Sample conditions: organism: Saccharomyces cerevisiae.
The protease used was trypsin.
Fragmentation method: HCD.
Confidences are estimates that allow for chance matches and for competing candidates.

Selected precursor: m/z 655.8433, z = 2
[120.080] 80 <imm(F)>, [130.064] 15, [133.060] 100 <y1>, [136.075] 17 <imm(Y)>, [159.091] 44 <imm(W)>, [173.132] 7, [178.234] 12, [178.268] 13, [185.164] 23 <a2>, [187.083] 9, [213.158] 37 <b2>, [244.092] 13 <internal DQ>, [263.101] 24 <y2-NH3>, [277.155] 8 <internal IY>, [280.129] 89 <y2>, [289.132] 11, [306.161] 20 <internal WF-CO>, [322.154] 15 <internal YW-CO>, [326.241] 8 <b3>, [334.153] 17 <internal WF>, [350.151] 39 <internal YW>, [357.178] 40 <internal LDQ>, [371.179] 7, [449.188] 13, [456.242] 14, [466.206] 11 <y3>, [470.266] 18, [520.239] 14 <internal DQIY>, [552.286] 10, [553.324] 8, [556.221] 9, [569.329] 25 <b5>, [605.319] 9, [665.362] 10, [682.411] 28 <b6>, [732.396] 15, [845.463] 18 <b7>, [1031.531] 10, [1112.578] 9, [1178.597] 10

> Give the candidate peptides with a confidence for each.
VLLDQIYWFN (very high, 99%)

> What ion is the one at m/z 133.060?
mz=133.060; ion=y1; description=the last residue (N), charge 1+

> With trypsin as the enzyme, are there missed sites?
No, none.

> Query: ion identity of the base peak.
The peak at m/z 133.060 is the ion y1, which here means the last residue (N), charge 1+.